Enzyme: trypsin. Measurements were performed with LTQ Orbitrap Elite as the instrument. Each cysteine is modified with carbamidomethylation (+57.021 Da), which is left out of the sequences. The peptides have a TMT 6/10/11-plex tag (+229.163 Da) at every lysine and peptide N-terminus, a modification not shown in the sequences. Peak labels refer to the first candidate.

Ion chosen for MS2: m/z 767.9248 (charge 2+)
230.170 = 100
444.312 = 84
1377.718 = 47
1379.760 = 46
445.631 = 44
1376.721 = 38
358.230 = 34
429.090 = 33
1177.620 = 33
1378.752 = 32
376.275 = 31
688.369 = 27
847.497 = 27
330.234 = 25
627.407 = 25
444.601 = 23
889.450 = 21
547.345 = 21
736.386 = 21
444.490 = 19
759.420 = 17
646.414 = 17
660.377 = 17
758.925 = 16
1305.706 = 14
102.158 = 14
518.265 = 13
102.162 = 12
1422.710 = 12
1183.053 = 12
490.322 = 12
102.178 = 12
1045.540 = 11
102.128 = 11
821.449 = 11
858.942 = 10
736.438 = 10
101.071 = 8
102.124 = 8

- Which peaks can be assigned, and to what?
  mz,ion
376.28,y1 +K
490.32,y2 +N
547.35,y3 +G
646.41,y4 +V
847.50,y7 +GGS
1177.62,y10 +CGL
358.23,b1 +Q
518.27,b2 +C
688.37,b4 +GL
889.45,b7 +GGS
1045.54,b9 +VG
330.23,a1
660.38,a4
758.93,p-H2O(2+)
759.42,p-NH3(2+)
101.07,imm. Q
230.17,tag ion

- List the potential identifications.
    QCGLGGSVGNK	0.99

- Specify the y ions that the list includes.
  y1, y2, y3, y4, y7 and y10.